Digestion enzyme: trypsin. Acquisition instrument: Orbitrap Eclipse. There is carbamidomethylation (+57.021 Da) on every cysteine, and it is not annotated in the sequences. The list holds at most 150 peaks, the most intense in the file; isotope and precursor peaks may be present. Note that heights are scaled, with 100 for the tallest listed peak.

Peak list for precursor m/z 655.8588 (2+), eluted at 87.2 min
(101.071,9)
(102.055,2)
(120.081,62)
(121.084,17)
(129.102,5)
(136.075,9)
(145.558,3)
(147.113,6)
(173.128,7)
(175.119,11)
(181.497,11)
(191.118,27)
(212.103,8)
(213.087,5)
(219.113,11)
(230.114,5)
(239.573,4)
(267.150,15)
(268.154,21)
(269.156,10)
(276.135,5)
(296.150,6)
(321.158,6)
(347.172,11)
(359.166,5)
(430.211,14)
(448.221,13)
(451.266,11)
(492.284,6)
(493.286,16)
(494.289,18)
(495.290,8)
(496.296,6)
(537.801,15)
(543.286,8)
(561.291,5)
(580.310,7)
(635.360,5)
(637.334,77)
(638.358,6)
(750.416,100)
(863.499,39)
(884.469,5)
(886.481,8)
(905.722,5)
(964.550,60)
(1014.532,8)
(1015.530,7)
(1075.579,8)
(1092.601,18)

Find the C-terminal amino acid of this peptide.
R, arginine.

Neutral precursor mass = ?
Evaluating 2 × (m/z − 1.00728) gives 1309.703 Da.

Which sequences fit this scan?
AFQTILGEIYR [very strong, 99%]

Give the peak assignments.
imm. Q = 101.071 | imm. E = 102.055 | imm. F = 120.081 | imm. F M+1 = 121.084 | imm. Y = 136.075 | y1 = 175.119 | a2 = 191.118 | QT-H2O internal = 212.103 | b2 = 219.113 | QT internal = 230.114 | FQ internal = 276.135 | y2-NH3 = 321.158 | b3 = 347.172 | b4-H2O = 430.211 | b4 = 448.221 | y3 = 451.266 | y9-H2O++ = 537.801 | y4 = 580.310 | y5 = 637.334 | y6 = 750.416 | y7 = 863.499 | y8 = 964.550 | y9-NH3 = 1075.579 | y9 = 1092.601